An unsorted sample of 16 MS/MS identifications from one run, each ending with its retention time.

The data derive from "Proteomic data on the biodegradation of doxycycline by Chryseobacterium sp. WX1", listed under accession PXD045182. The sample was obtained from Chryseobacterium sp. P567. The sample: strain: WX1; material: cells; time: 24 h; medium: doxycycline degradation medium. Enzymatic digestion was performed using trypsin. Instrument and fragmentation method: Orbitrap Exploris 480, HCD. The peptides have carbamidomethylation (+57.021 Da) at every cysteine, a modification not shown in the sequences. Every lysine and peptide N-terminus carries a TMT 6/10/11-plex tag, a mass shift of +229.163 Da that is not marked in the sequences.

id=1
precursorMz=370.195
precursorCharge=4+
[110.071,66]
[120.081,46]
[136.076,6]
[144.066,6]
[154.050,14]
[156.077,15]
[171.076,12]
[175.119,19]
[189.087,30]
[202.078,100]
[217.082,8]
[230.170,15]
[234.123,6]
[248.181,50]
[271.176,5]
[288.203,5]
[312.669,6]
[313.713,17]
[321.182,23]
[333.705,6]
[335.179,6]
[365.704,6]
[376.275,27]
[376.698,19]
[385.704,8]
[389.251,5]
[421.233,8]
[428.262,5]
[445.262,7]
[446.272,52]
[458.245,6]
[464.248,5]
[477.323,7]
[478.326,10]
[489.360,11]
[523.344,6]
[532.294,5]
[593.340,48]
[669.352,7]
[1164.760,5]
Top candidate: SENTSHFGTIR
Conf.: 0.99
Ion assignments: {"imm. H": 110.071, "imm. F": 120.081, "y1+": 175.119, "whole tag": 230.170, "y2-NH3+": 271.176, "y2+": 288.203, "y6++": 365.704, "y3+": 389.251, "y4-H2O+": 428.262, "y4+": 446.272, "a3+": 532.294, "y5+": 593.340}
Recorded at 12.8 min

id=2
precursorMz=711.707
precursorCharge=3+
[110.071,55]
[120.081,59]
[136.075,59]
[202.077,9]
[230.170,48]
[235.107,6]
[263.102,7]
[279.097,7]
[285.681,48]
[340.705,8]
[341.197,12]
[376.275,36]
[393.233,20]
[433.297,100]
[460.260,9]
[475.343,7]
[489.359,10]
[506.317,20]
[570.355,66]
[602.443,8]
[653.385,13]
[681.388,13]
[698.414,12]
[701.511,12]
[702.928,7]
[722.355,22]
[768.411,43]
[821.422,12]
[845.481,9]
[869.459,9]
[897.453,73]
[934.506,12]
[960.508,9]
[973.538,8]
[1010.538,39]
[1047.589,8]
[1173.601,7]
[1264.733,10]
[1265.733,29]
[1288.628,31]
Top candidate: YIFDELYDFQHGK
Conf.: 0.99
Ion assignments: {"imm. H": 110.071, "imm. F": 120.081, "imm. Y": 136.075, "whole tag": 230.170, "int(FD-CO)": 235.107, "int(FD)": 263.102, "int(YD)": 279.097, "y3++": 285.681, "y4-NH3++": 341.197, "y1+": 376.275, "b1+": 393.233, "y2+": 433.297, "b2+": 506.317, "y3+": 570.355, "b3+": 653.385, "y4-NH3+": 681.388, "y4+": 698.414, "b4+": 768.411, "y5+": 845.481, "a5+": 869.459, "b5+": 897.453, "y6+": 960.508, "b6+": 1010.538, "b7+": 1173.601, "b8+": 1288.628}
Likely co-fragmented peptide: TEFDVILK/2 at m/z 711.93, with b2+ 460.260, y2+ 489.359, y3+ 602.443, y4+ 701.511, b4+ 722.355, b5+ 821.422, b6+ 934.506, b7+ 1047.589
Recorded at 42.2 min

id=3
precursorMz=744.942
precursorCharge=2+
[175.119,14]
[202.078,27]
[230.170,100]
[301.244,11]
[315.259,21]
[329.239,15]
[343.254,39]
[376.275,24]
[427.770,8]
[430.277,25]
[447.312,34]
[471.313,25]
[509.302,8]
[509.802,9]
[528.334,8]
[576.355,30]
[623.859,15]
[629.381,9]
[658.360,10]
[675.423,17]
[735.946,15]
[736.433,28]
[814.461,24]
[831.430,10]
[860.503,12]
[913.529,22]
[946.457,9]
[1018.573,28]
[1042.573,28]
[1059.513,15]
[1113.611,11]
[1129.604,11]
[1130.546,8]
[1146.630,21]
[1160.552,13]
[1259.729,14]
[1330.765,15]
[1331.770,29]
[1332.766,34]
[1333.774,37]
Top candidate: LQGTNAVEAK
Conf.: 0.99
Ion assignments: {"whole tag": 230.170, "a1+": 315.259, "b1+": 343.254, "y1+": 376.275, "y2+": 447.312, "b2+": 471.313, "b3+": 528.334, "y3+": 576.355, "b4+": 629.381, "y4+": 675.423, "p-NH3++": 736.433, "b6+": 814.461, "y6+": 860.503, "b7+": 913.529, "y8+": 1018.573, "b8+": 1042.573, "b9+": 1113.611, "y9-NH3+": 1129.604, "y9+": 1146.630}
Recorded at 23.2 min

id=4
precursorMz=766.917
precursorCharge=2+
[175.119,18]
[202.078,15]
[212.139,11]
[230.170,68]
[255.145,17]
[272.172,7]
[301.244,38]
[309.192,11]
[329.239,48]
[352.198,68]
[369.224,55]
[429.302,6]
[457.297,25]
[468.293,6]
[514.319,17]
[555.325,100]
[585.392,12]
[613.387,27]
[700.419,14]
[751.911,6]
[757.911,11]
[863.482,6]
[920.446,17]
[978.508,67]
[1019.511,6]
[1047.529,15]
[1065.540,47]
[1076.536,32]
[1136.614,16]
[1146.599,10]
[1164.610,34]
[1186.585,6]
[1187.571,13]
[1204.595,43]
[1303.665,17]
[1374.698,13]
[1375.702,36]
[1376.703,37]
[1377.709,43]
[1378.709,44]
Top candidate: VQGVSYDSVPPR
Conf.: 0.99
Ion assignments: {"y1+": 175.119, "whole tag": 230.170, "y2-NH3+": 255.145, "y2+": 272.172, "a1+": 301.244, "b1+": 329.239, "y3-NH3+": 352.198, "y3+": 369.224, "a2+": 429.302, "b2+": 457.297, "y4+": 468.293, "b3+": 514.319, "y5+": 555.325, "a4+": 585.392, "b4+": 613.387, "b5+": 700.419, "p-H2O++": 757.911, "b6+": 863.482, "y8+": 920.446, "b7+": 978.508, "y9+": 1019.511, "b8-H2O+": 1047.529, "b8+": 1065.540, "y10+": 1076.536, "a9+": 1136.614, "b9-H2O+": 1146.599, "b9+": 1164.610, "y11-H2O+": 1186.585, "y11-NH3+": 1187.571, "y11+": 1204.595}
Recorded at 23.7 min

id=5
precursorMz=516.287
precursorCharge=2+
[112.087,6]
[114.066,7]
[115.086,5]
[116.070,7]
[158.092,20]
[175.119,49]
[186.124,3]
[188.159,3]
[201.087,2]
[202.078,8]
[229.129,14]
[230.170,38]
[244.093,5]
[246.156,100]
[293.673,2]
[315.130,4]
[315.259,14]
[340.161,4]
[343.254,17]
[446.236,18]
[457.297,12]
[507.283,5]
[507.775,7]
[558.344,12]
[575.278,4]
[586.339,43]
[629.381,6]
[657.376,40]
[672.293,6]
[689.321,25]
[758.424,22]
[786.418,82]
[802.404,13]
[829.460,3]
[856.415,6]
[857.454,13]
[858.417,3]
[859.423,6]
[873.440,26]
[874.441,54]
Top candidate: INEAEAR
Conf.: 0.99
Ion assignments: {"imm. R-NH3": 112.087, "y1-NH3+": 158.092, "y1+": 175.119, "int(EA)": 201.087, "y2-NH3+": 229.129, "whole tag": 230.170, "int(NE)": 244.093, "y2+": 246.156, "int(NEA)": 315.130, "a1+": 315.259, "b1+": 343.254, "y4+": 446.236, "b2+": 457.297, "p-H2O++": 507.283, "p-NH3++": 507.775, "a3+": 558.344, "y5+": 575.278, "b3+": 586.339, "a4+": 629.381, "b4+": 657.376, "y6-NH3+": 672.293, "y6+": 689.321, "a5+": 758.424, "b5+": 786.418, "a6+": 829.460, "b6+": 857.454}
Recorded at 13.6 min

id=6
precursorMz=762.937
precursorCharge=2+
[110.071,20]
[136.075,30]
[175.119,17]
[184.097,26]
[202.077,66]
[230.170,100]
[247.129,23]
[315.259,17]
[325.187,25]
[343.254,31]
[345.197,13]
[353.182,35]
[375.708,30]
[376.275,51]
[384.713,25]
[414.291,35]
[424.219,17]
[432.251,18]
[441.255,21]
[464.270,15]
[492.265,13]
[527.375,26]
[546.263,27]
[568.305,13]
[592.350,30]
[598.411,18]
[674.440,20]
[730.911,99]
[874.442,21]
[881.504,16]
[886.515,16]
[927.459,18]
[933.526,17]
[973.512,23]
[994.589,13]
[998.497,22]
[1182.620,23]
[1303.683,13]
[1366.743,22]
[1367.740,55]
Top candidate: IALAGYDSEK
Conf.: 0.99
Ion assignments: {"imm. Y": 136.075, "whole tag": 230.170, "a1+": 315.259, "b1+": 343.254, "y1+": 376.275, "b2+": 414.291, "b3+": 527.375, "y3+": 592.350, "b4+": 598.411, "y6+": 927.459, "b7+": 933.526, "y7+": 998.497, "y9+": 1182.620}
Recorded at 31.3 min

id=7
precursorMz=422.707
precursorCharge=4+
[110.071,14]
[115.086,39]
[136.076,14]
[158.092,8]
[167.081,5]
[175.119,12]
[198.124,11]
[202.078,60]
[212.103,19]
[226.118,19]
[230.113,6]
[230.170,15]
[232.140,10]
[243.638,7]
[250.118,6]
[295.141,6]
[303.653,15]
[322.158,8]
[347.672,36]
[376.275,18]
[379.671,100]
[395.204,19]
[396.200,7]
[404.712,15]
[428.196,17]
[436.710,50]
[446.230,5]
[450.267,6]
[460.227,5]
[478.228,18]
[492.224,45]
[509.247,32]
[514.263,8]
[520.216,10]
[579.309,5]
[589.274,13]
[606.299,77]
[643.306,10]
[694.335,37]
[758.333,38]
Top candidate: M[Oxidation]HEDPQVPNYGR
Conf.: 0.99
Ion assignments: {"imm. H": 110.071, "imm. Y": 136.076, "y1-NH3+": 158.092, "y1+": 175.119, "int(PQ-CO)": 198.124, "int(PN)": 212.103, "int(PQ)": 226.118, "whole tag": 230.170, "y2+": 232.140, "y5-NH3++": 295.141, "y5++": 303.653, "b3++": 322.158, "b4++": 379.671, "y3+": 395.204, "b5++": 428.196, "b2-CH4SO+": 450.267, "b6++": 492.224, "y4+": 509.247, "b2+": 514.263, "b3-CH4SO+": 579.309, "y5-NH3+": 589.274, "y5+": 606.299, "b3+": 643.306, "b4-CH4SO+": 694.335, "b4+": 758.333}
Recorded at 15.4 min

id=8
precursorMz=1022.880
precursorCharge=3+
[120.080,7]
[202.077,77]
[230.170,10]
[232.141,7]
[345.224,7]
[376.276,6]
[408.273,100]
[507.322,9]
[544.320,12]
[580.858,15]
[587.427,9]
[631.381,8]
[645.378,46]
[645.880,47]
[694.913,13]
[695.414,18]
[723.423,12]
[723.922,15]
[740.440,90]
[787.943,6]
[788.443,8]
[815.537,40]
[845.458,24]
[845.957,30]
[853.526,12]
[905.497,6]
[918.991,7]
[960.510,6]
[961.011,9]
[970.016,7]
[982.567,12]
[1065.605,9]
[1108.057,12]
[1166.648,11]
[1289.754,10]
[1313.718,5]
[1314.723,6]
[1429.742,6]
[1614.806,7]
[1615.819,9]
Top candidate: KIDPTFEVGEDFTM[Oxidation]EIPVAQLGR
Conf.: 0.99
Ion assignments: {"imm. F": 120.080, "whole tag": 230.170, "y2+": 232.141, "y3+": 345.224, "b3++": 408.273, "b5++": 507.322, "y5+": 544.320, "b6++": 580.858, "b1+": 587.427, "b7++": 645.378, "b7++ isotope": 645.880, "b8++": 694.913, "b8++ isotope": 695.414, "b9++": 723.423, "b9++ isotope": 723.922, "y7+": 740.440, "b10++": 787.943, "b10++ isotope": 788.443, "b3+": 815.537, "b11++": 845.458, "b11++ isotope": 845.957, "y8+": 853.526, "b12++": 918.991, "b13-H2O++": 960.510, "b13-NH3++": 961.011, "y9+": 982.567, "y10-CH4SO+": 1065.605, "y11-CH4SO+": 1166.648, "b7+": 1289.754, "y12-CH4SO+": 1313.718, "y12-CH4SO+ isotope": 1314.723, "y15-CH4SO+": 1614.806, "y15-CH4SO+ isotope": 1615.819}
Recorded at 41.7 min

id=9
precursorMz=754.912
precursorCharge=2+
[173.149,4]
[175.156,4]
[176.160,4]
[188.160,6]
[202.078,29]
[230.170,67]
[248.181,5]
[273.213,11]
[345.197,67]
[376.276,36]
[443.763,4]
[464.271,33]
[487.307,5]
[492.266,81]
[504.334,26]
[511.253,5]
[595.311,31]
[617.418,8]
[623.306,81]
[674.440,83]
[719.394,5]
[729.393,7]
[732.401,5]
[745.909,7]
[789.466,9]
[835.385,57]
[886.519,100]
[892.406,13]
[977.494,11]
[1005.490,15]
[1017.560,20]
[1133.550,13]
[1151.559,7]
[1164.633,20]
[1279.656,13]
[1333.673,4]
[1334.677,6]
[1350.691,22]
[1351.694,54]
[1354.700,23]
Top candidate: DFMPDGLQK
Conf.: 0.99
Ion assignments: {"whole tag": 230.170, "b1+": 345.197, "y1+": 376.276, "y6++": 443.763, "a2+": 464.271, "y2-NH3+": 487.307, "b2+": 492.266, "y2+": 504.334, "int(PDGLQ)": 511.253, "a3+": 595.311, "y3+": 617.418, "b3+": 623.306, "y4+": 674.440, "p-H2O++": 745.909, "y5+": 789.466, "b5+": 835.385, "y6+": 886.519, "b6+": 892.406, "a7+": 977.494, "b7+": 1005.490, "y7+": 1017.560, "b8+": 1133.550, "y8+": 1164.633}
Recorded at 33.4 min

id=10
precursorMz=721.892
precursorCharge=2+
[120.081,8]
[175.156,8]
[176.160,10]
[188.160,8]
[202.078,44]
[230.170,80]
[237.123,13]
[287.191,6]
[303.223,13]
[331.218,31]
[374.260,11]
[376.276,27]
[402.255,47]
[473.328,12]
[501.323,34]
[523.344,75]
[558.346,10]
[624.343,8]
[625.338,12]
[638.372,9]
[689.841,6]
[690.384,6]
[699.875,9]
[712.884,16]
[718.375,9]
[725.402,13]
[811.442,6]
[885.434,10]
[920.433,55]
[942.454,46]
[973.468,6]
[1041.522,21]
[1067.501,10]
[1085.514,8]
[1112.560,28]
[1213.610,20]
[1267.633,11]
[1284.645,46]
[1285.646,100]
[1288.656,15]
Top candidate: TAVGCSDFK
Conf.: 0.99
Ion assignments: {"imm. F": 120.081, "whole tag": 230.170, "a1+": 303.223, "b1+": 331.218, "a2+": 374.260, "y1+": 376.276, "b2+": 402.255, "a3+": 473.328, "b3+": 501.323, "y2+": 523.344, "b4+": 558.346, "y3+": 638.372, "a5+": 690.384, "p-H2O++": 712.884, "b5+": 718.375, "y4+": 725.402, "y5+": 885.434, "b7+": 920.433, "y6+": 942.454, "y7+": 1041.522, "b8+": 1067.501, "y8+": 1112.560}
Recorded at 23.4 min

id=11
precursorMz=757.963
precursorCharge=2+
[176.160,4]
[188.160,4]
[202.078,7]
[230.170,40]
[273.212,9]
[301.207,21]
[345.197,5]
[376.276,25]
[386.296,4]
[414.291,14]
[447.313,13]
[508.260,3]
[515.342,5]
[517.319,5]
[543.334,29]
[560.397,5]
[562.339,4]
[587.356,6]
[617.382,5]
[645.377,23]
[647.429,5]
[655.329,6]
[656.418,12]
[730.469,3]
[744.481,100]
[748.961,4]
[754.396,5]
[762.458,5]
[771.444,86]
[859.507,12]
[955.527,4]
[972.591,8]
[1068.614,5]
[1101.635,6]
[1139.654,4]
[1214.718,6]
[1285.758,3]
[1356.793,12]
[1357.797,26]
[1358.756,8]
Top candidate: ALELDPSLAK
Conf.: 0.99
Ion assignments: {"whole tag": 230.170, "a1+": 273.212, "b1+": 301.207, "y1+": 376.276, "a2+": 386.296, "b2+": 414.291, "y2+": 447.313, "a3+": 515.342, "b3+": 543.334, "y3+": 560.397, "y4+": 647.429, "b4+": 656.418, "y5+": 744.481, "p-H2O++": 748.961, "b5+": 771.444, "y6+": 859.507, "b7+": 955.527, "y7+": 972.591, "b8+": 1068.614, "y8+": 1101.635, "b9+": 1139.654, "y9+": 1214.718}
Recorded at 35.3 min

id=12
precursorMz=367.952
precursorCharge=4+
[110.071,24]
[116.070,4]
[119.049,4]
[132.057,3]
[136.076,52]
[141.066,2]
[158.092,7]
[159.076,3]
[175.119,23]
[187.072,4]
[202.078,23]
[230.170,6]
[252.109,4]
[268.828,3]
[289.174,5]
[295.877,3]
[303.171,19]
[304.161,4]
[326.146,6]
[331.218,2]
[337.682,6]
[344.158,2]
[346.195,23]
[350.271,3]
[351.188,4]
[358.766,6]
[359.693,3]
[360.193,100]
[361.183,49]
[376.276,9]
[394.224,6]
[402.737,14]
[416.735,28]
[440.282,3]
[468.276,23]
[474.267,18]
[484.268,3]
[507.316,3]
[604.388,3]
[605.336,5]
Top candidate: THHNLYIGER
Conf.: 0.99
Ion assignments: {"imm. H": 110.071, "imm. Y": 136.076, "y1-NH3+": 158.092, "int(GE-CO)": 159.076, "y1+": 175.119, "int(GE)": 187.072, "whole tag": 230.170, "int(HN)": 252.109, "b3++": 303.171, "y2+": 304.161, "b1+": 331.218, "y3-NH3+": 344.158, "b4-H2O++": 351.188, "b4++": 360.193, "y3+": 361.183, "b5++": 416.735, "a2+": 440.282, "b2+": 468.276, "y4+": 474.267, "b3+": 605.336}
Recorded at 13.0 min

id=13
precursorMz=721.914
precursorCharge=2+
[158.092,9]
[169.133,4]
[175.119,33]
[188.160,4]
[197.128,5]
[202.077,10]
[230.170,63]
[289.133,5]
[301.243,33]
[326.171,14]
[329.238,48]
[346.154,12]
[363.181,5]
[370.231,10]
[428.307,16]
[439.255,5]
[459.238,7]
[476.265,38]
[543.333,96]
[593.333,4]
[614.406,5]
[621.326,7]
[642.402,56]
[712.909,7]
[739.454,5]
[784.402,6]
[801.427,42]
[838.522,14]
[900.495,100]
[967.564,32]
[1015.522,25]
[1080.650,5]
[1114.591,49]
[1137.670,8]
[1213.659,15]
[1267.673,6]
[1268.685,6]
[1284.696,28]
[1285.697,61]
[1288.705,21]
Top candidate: VVDVPVEIGMR
Conf.: 0.99
Ion assignments: {"y1-NH3+": 158.092, "int(VP-CO)": 169.133, "y1+": 175.119, "int(VP)": 197.128, "whole tag": 230.170, "y2-NH3+": 289.133, "a1+": 301.243, "int(PVE)": 326.171, "b1+": 329.238, "y3-NH3+": 346.154, "y3+": 363.181, "b2+": 428.307, "int(PVEI)": 439.255, "y4-NH3+": 459.238, "y4+": 476.265, "b3+": 543.333, "a4+": 614.406, "b4+": 642.402, "p-H2O++": 712.909, "b5+": 739.454, "y7-NH3+": 784.402, "y7+": 801.427, "b6+": 838.522, "y8+": 900.495, "b7+": 967.564, "y9+": 1015.522, "b8+": 1080.650, "y10+": 1114.591, "b9+": 1137.670}
Recorded at 36.2 min

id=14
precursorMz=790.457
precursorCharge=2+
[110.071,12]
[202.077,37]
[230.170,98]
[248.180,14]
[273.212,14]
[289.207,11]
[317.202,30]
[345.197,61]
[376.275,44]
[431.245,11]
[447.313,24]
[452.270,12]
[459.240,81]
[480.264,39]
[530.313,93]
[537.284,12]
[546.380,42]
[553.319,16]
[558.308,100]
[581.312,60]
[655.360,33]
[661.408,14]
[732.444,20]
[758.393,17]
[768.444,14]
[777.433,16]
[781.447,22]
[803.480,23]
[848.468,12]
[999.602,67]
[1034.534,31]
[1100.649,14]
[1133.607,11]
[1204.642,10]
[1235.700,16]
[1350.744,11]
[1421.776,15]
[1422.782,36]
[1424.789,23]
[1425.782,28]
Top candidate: SYTPVAADVAK
Conf.: 0.99
Ion assignments: {"whole tag": 230.170, "a1+": 289.207, "b1+": 317.202, "y1+": 376.275, "y2+": 447.313, "a2+": 452.270, "b2+": 480.264, "y3+": 546.380, "a3+": 553.319, "b3+": 581.312, "y4+": 661.408, "y5+": 732.444, "b5+": 777.433, "p-H2O++": 781.447, "y6+": 803.480, "b6+": 848.468, "y8+": 999.602, "b8+": 1034.534, "y9+": 1100.649, "b9+": 1133.607, "b10+": 1204.642}
Recorded at 27.7 min

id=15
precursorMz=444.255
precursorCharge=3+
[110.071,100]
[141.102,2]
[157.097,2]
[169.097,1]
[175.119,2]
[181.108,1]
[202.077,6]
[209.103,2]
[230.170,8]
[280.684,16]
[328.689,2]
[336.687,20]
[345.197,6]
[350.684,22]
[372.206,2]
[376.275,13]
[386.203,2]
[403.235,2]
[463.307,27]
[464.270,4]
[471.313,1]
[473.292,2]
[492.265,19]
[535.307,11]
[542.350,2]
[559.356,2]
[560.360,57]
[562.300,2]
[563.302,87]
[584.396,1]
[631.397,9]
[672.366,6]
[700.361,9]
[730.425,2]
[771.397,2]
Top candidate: DFAHAPSK
Conf.: 0.99
Ion assignments: {"imm. H": 110.071, "int(AP-CO)": 141.102, "int(AP)": 169.097, "int(AH-CO)": 181.108, "int(AH)": 209.103, "whole tag": 230.170, "y3++": 280.684, "b1+": 345.197, "b4++": 350.684, "y1+": 376.275, "b5++": 386.203, "y2+": 463.307, "a2+": 464.270, "b2+": 492.265, "a3+": 535.307, "y3-H2O+": 542.350, "y3+": 560.360, "b3+": 563.302, "y4+": 631.397, "a4+": 672.366, "b4+": 700.361, "b5+": 771.397}
Recorded at 18.8 min

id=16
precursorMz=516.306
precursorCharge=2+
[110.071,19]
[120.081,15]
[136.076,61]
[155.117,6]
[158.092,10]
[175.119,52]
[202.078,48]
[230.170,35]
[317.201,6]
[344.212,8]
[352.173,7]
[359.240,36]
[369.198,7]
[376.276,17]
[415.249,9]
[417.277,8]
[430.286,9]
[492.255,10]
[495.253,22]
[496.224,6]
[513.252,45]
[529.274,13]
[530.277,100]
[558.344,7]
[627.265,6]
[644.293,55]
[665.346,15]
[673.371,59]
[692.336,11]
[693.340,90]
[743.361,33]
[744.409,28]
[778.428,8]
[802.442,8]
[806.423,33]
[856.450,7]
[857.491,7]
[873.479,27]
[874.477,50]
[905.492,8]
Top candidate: SIQDAIR
Conf.: 0.98
Ion assignments: {"y1-NH3+": 158.092, "y1+": 175.119, "whole tag": 230.170, "b1+": 317.201, "y3+": 359.240, "b2+": 430.286, "b3+": 558.344, "b4+": 673.371, "b5+": 744.409, "b6+": 857.491}
Likely co-fragmented peptide: NADYIVMGSHGR/3 at m/z 516.93, with y3+ 369.198, b2+ 415.249, y5+ 513.252, b3+ 530.277, y6+ 644.293, b4+ 693.340, y7+ 743.361, b5+ 806.423, y8+ 856.450, b6+ 905.492
Recorded at 21.8 min